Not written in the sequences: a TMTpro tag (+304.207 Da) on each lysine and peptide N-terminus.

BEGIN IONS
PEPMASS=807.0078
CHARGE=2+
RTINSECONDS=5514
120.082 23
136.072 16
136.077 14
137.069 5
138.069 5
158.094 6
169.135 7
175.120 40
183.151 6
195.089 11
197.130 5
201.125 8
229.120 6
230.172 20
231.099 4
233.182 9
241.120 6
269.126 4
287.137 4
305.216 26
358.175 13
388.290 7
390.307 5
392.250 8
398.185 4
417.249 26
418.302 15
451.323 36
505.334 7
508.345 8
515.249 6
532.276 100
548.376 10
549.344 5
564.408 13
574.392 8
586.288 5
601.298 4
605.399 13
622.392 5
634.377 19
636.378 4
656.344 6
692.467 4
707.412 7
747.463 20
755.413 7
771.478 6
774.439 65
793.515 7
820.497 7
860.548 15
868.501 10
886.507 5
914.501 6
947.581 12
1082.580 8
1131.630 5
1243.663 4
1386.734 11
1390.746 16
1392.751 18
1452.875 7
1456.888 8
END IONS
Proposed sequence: LMSALTQLK, probability 90%
Elemental formula: C60[13C]14H131N13[15N]4O19S | Precursor mass error: +8.1 ppm | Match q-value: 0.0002 | From protein: Disabled homolog 2-interacting protein (Dab2ip, Q3UHC7) | Residues: 1148-1156 | Organism: Mus musculus | Residues whose order the peaks leave open: none
Peak labels: 305.216 cleaved tag | 390.307 a1 | 418.302 b1 | 451.323 y1 | 549.344 b2 | 564.408 y2 | 636.378 b3 | 692.467 y3 | 707.412 b4 | 793.515 y4 | 820.497 b5

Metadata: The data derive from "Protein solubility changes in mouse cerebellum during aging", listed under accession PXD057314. The sample derives from Mus musculus. The sample was digested using trypsin. The fragmentation method was HCD, and the measurements were made on Orbitrap Exploris 480.